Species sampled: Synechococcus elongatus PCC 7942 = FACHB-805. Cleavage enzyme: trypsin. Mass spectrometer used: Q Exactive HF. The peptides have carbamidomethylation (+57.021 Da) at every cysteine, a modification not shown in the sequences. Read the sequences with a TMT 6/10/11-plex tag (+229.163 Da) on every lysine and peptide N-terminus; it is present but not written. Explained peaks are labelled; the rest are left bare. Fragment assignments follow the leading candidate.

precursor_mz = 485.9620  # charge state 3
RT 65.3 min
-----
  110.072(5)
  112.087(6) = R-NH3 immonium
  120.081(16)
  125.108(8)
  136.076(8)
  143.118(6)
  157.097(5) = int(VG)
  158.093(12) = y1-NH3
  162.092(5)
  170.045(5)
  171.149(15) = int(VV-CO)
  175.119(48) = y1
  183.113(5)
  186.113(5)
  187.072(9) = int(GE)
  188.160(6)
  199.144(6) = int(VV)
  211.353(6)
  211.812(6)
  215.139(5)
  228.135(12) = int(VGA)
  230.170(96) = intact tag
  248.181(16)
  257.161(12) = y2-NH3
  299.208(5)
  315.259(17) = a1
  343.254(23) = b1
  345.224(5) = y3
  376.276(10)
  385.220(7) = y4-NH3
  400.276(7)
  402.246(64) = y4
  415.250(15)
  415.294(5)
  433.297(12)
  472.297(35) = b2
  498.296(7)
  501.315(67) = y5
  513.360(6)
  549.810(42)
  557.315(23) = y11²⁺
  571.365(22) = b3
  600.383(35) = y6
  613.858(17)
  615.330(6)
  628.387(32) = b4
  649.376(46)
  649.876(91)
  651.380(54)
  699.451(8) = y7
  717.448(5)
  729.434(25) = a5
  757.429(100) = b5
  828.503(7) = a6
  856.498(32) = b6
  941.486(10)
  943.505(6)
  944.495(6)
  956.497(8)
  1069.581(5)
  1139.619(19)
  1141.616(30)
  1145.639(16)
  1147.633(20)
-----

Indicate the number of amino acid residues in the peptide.
The peptide is 12 residues long.

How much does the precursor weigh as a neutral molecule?
The expression (m/z − 1.00728) × 3 evaluates to 1454.864 Da.

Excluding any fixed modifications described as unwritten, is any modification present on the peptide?
No modifications to list.

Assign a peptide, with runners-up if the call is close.
LEVGEVVVGAVR 99%

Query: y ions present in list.
y1, y3, y4, y5, y6, y7 and y11.

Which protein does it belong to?
Small ribosomal subunit protein bS1 (rpsA, P46228, Synechococcus sp.), residues 194 to 205.